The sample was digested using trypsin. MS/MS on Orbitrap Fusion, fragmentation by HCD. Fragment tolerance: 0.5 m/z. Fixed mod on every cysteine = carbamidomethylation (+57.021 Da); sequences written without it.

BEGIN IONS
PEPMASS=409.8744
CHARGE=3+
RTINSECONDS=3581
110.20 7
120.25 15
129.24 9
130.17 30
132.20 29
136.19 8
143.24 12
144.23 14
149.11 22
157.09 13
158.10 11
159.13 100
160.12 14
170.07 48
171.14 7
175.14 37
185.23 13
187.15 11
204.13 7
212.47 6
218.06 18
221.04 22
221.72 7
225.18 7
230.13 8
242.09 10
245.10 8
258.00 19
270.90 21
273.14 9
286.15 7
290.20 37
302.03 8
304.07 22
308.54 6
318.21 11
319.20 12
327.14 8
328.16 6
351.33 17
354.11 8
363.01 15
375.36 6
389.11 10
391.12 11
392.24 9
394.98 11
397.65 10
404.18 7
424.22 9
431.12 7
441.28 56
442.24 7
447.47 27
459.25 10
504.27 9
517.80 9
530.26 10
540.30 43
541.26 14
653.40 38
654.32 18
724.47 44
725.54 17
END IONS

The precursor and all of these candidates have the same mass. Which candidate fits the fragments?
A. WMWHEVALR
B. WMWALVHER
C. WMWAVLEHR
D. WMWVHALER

The answer is WMWALVHER, option B. b and y ions with a match: 7 for A, 12 for B, 9 for C and 7 for D.

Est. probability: 99%
Explained peaks:
* 159.13 = W immonium
* 441.28 = y3
* 724.47 = y6
* 540.30 = y4
* 653.40 = y5
* 175.14 = y1
* 290.20 = a2
* 270.90 = y4^2+
* 654.32 = y5 M+1
* 725.54 = y6 M+1
* 363.01 = y6^2+
* 541.26 = y4 M+1
* 157.09 = y1-H2O
* 318.21 = b2 or y5-H2O^2+
* 424.22 = y3-NH3
* 504.27 = b3
* 327.14 = y5^2+
* 442.24 = y3 M+1
* 286.15 = y2-H2O
* 110.20 = H immonium